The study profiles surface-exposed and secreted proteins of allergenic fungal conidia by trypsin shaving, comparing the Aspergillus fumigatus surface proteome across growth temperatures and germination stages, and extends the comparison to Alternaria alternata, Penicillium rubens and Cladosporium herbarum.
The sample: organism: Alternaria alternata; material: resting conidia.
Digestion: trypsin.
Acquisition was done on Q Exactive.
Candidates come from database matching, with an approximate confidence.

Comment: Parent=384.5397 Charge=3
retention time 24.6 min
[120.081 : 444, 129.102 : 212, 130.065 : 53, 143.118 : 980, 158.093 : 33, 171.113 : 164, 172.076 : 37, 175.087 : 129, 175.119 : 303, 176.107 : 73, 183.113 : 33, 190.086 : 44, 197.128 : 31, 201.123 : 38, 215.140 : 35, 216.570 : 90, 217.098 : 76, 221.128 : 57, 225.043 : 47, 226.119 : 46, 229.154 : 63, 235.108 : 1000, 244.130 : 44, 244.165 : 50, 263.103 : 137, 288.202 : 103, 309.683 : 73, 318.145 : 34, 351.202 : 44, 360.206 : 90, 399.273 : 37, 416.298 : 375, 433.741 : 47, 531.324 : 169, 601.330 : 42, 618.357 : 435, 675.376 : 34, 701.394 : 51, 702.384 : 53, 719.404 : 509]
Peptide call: GLDFTSDKLR
Certainty: near certain, 99%
Competing matches: none
Precursor error: -0.8 ppm; Explained intensity: 81%; From protein: Small ribosomal subunit protein eS1 (RPS1, A0A177DKQ3); Specificity: one end was not made by the enzyme; Residues whose order the peaks leave open: G1-L2
Matched peaks: 120.081 [imm. F], 143.118 [a(2)], 158.093 [y(1)-NH3], 171.113 [b(2)], 175.119 [y(1)], 235.108 [internal DF-CO], 244.130 [internal DK], 263.103 [internal DF], 288.202 [y(2)], 309.683 [y(5)++], 351.202 [y(6)-H2O++], 360.206 [y(6)++], 399.273 [y(3)-NH3], 416.298 [y(3)], 433.741 [y(7)++], 531.324 [y(4)], 601.330 [y(5)-NH3], 618.357 [y(5)], 701.394 [y(6)-H2O], 702.384 [y(6)-NH3], 719.404 [y(6)]